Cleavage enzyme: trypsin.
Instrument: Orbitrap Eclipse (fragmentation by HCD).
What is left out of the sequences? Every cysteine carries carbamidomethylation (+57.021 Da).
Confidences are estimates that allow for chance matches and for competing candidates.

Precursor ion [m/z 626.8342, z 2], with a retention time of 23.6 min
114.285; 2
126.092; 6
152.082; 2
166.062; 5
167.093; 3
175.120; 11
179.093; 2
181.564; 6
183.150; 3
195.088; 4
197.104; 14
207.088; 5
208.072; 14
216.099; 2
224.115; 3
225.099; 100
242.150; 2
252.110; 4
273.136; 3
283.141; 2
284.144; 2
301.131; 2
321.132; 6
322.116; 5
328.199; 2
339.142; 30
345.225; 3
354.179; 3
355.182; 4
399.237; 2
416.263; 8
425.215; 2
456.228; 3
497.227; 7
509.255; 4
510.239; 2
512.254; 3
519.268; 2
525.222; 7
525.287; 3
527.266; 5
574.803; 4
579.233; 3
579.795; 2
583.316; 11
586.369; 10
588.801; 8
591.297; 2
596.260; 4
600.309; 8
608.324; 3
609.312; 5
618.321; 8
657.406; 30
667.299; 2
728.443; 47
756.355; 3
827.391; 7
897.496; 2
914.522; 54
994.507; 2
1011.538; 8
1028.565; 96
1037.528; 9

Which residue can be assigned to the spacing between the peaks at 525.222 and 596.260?
The gap amounts to 71.038; the matching residue is alanine (A) at residue mass 71.037.

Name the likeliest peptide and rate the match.
SHNWAAK(ac)AK(ac)R
P(correct): 90%

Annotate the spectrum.
175.120 [y1]; 345.225 [y2]; 416.263 [y3]; 586.369 [y4]; 657.406 [y5]; 728.443 [y6]; 914.522 [y7]; 1028.565 [y8]; 583.316 [y9++]; 225.099 [b2]; 339.142 [b3]; 525.222 [b4]; 596.260 [b5]; 667.299 [b6]; 328.199 [y2-NH3]; 399.237 [y3-NH3]; 897.496 [y7-NH3]; 1011.538 [y8-NH3]; 574.803 [y9-NH3++]; 207.088 [b2-H2O]; 321.132 [b3-H2O]; 322.116 [b3-NH3]; 579.233 [b5-NH3]; 197.104 [a2]; 497.227 [a4]; 618.321 [precursor-NH3++]; 224.115 [internal-HN-CO]; 242.150 [internal-AK(ac)]; 252.110 [internal-HN]; 273.136 [internal-NW-CO]; 301.131 [internal-NW]; 126.092 [Imm-K(ac)-NH3]